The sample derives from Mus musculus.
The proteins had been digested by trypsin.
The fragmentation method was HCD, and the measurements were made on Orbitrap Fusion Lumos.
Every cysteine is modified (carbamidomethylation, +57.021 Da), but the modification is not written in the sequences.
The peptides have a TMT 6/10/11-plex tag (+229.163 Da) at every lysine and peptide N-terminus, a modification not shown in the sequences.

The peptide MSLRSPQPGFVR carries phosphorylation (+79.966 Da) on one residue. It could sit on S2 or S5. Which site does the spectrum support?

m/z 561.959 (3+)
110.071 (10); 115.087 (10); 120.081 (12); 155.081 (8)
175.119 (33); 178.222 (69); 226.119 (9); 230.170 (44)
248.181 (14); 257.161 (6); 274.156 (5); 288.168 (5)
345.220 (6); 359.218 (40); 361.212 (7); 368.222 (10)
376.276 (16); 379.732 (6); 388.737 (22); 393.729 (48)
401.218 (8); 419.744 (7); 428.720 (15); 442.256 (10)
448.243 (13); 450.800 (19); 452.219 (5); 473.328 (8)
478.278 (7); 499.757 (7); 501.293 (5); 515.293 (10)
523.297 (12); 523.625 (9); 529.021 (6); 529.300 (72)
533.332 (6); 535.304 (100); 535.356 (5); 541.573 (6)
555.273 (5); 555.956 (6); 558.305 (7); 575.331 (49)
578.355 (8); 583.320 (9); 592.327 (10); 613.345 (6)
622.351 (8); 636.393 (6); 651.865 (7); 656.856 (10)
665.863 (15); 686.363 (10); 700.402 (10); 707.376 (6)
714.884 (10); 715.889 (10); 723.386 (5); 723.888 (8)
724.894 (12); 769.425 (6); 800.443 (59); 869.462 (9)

For b4^2 at 359.218 and b2 at 448.243, S5 gives a match and placement on S2 gives none. The site is S5, that is, MSLRS[+79.9663]PQPGFVR.

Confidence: very high, 99%
Assignments:
529.300 → prec-H3PO4^3
800.443 → y7
575.331 → y5
393.729 → b5-H3PO4^2
230.170 → cleaved tag
359.218 → b4^2
175.119 → y1
448.243 → b2
120.081 → imm. F
656.856 → b10-H3PO4^2
686.363 → y6-NH3
442.256 → b6-H3PO4^2
700.402 → b4-NH3
869.462 → y8-H3PO4
226.119 → int PQ
583.320 → b9-H3PO4^2
155.081 → int PG
401.218 → int PGFV
361.212 → b1
478.278 → y4
558.305 → y5-NH3
555.956 → prec-H2O^3
613.345 → y11-H3PO4^2
257.161 → y2-NH3
533.332 → a3
288.168 → y5^2
555.273 → b7^2